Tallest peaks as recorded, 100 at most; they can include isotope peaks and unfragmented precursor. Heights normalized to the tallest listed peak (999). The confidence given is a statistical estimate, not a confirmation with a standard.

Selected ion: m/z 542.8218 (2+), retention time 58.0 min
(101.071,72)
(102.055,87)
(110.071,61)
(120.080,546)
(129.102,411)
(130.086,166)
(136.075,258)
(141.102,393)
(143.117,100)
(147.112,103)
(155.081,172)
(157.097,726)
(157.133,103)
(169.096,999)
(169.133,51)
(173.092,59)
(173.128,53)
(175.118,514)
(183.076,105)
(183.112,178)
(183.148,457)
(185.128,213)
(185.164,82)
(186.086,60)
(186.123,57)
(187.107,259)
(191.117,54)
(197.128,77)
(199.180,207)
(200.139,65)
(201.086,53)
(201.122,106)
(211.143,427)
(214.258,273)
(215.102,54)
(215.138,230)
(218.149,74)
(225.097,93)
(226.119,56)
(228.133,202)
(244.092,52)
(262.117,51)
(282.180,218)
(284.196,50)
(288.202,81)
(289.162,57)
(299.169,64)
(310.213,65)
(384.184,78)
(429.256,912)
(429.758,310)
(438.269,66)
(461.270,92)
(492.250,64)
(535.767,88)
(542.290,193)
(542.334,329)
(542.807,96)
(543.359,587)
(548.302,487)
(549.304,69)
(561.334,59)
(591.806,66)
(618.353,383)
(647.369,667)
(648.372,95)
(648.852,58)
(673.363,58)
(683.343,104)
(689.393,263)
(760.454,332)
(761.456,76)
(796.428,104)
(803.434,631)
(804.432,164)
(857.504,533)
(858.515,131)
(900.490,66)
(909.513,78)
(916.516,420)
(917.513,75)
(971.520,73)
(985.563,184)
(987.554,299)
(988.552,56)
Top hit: VGAPLVSGASVK (confidence 99%)
Elemental formula: C48H85N13O15
Matched intensity: 34%
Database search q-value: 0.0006
Neutral mass: 1083.629 Da
Residues the ladder does not order: G8-V11
Peak identities: y1 147.112, y5 461.270, y6 548.302, y7 647.369, y8 760.454, y9 857.504, y9^2 429.256, y11 985.563, b2 157.097, b3 228.133, b5 438.269, y1-NH3 130.086, a2 129.102, a3 200.139, internal GAP 226.119, internal APL 282.180, internal PLV 310.213, y9^2 iso1 429.758, y6 iso1 549.304, y7 iso1 648.372, y8 iso1 761.456

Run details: Proteins were proteolysed with trypsin. Note that the instrument was Q Exactive HF.